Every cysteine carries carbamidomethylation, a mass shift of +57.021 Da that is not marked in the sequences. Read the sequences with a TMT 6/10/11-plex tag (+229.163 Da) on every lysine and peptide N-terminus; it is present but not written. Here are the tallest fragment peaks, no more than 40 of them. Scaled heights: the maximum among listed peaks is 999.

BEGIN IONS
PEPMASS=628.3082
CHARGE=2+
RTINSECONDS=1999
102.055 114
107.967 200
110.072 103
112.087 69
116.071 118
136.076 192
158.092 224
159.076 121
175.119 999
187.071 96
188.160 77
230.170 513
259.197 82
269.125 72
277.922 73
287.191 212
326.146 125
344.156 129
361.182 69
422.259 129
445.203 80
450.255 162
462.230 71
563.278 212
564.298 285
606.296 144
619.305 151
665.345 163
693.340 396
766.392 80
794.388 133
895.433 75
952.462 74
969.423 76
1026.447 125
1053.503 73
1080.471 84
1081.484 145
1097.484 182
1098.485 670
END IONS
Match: GYNETTGER
Chance of being right: 99%
Modified residues: only the fixed ones | Chemical formula: C49[13C]4H83N14[15N]O20 | Calculated mass: 1254.6043 Da | Intensity explained: 69% | Protein match: Phosphatidylinositol 3-kinase regulatory subunit alpha (Pik3r1, P26450) | Residues: 58-66 | Protein's organism: Mus musculus | Observed mass: 1254.602 Da
Peak assignments: 175.119 y1, 230.170 tag ion, 693.340 b4, 564.298 b3, 158.092 y1-NH3, 287.191 b1, 563.278 y5, 136.076 Imm-Y, 665.345 a4, 450.255 b2, 619.305 parent-H2O^2, 794.388 b5, 344.156 y3-NH3, 422.259 a2, 159.076 internal-TG, 102.055 Imm-E, 187.071 internal-GE, 259.197 a1, 766.392 a5, 445.203 y4-NH3, 969.423 y8, 895.433 b6, 952.462 b7, 462.230 y4, 112.087 Imm-R-NH3, 361.182 y3

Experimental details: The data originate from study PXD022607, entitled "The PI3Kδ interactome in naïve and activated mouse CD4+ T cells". The sample is from Mus musculus. Conditions of this sample: material: CD4+ T cell blasts; extract: streptavidin affinity purification; mixed: p110δ-AviTag vs control pull-down, unstimulated vs TCR-stimulated. The peptides come from proteins digested with trypsin. MS2 spectra: HCD, acquired on Q Exactive Plus.